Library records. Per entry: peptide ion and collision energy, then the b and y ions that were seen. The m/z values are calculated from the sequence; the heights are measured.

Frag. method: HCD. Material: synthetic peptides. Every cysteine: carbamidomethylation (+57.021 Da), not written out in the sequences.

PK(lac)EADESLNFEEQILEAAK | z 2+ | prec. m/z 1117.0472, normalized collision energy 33
147.113|137 "y1",218.150|178 "y2",289.187|315 "y3",298.176|999 "b2",418.230|311 "y4"
427.219|798 "b3",498.256|378 "b4",528.746|22 "b9++",531.314|392 "y5",602.280|96 "b10++"
613.283|491 "b5",644.398|174 "y6",666.801|32 "b11++",731.323|28 "b12++",742.325|174 "b6"
772.456|107 "y7",829.357|125 "b7",851.894|54 "b14++",901.499|141 "y8",942.441|113 "b8"
1030.542|138 "y9",1056.484|201 "b9",1177.610|188 "y10",1203.553|86 "b10",1291.653|231 "y11"
1332.595|45 "b11",1404.737|99 "y12",1461.638|42 "b12",1491.769|136 "y13",1589.697|62 "b13"
1620.812|72 "y14",1702.781|23 "b14",1735.839|87 "y15",1806.876|57 "y16",1935.918|73 "y17"

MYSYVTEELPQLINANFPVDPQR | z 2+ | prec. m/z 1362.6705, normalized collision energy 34
175.119|91 "y1",295.111|54 "b2",382.143|58 "b3",400.230|999 "y3",515.257|14 "y4"
711.378|154 "y6",858.447|31 "y7",972.490|49 "y8",1003.408|23 "b8",1043.527|43 "y9"
1157.570|114 "y10",1270.654|64 "y11",1383.738|34 "y12",1511.797|14 "y13",1608.849|385 "y14"
1721.933|41 "y15",1850.976|29 "y16",1980.019|19 "y17"

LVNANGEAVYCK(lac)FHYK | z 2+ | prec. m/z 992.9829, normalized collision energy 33
147.113|144 "y1",213.160|691 "b2",310.176|554 "y2",327.203|898 "b3",398.240|230 "b4"
447.235|999 "y3",594.303|499 "y4",769.384|94 "b8",794.420|280 "y5",1473.683|104 "y11"

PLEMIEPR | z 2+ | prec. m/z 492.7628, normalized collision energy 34
175.119|182 "y1",211.144|284 "b2",272.172|647 "y2",323.173|12 "y5++",340.187|211 "b3"
401.214|48 "y3",471.227|61 "b4",514.298|164 "y4",584.311|11 "b5",645.339|442 "y5"
713.354|8 "b6",774.381|999 "y6",887.466|592 "y7"